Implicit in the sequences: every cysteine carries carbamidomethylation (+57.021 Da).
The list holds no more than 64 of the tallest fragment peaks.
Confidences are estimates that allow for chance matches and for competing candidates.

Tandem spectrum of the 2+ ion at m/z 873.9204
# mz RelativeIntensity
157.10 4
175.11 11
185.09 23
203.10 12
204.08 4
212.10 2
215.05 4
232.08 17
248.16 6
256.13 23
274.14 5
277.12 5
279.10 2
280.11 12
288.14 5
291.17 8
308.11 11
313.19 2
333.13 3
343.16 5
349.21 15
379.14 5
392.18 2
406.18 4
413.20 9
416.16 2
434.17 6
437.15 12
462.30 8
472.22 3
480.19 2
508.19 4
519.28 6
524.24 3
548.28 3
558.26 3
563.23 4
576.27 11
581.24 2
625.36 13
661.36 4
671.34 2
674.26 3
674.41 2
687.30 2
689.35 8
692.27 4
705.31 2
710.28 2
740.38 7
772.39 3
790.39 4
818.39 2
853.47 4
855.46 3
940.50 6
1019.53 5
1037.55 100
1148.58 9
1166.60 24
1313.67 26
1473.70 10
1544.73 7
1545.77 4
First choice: TTACFEPSLDYITTK (prob. 99%)
Calculated monoisotopic mass: 1745.8182 Da | Precursor error: +4.6 ppm | Matched intensity: 85% | Precursor neutral mass: 1745.826 Da
Ions assigned: 248.16 [y2 +TK], 349.21 [y3 +T], 462.30 [y4 +I], 625.36 [y5 +Y], 740.38 [y6 +D], 853.47 [y7 +L], 940.50 [y8 +S], 1037.55 [y9 +P], 519.28 [y9++], 1166.60 [y10 +E], 1313.67 [y11 +F], 1473.70 [y12 +C], 1544.73 [y13 +A], 203.10 [b2 +TT], 274.14 [b3 +A], 434.17 [b4 +C], 581.24 [b5 +F], 710.28 [b6 +E], 1148.58 [y10-H2O], 185.09 [b2-H2O], 256.13 [b3-H2O], 416.16 [b4-H2O], 563.23 [b5-H2O], 692.27 [b6-H2O], 175.11 [a2], 406.18 [a4], 204.08 [int AC-CO], 232.08 [int AC], 277.12 [int FE], 279.10 [int DY], 280.11 [int CF-CO], 308.11 [int CF], 333.13 [int TAC], 379.14 [int ACF], 392.18 [int LDY], 413.20 [int PSLD], 437.15 [int CFE], 480.19 [int TACF], 508.19 [int ACFE], 576.27 [int PSLDY], 689.35 [int PSLDYI]

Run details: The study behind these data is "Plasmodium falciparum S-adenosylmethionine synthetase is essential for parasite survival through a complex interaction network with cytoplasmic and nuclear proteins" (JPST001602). Recorded for this sample: organism: Plasmodium falciparum; strain: NF54; extract: streptavidin pull-down of biotinylated proteins; method: nanoLC-MS/MS Orbitrap Exploris 480 DDA positive mode. The proteins were cleaved with trypsin. The experiment used HCD for fragmentation.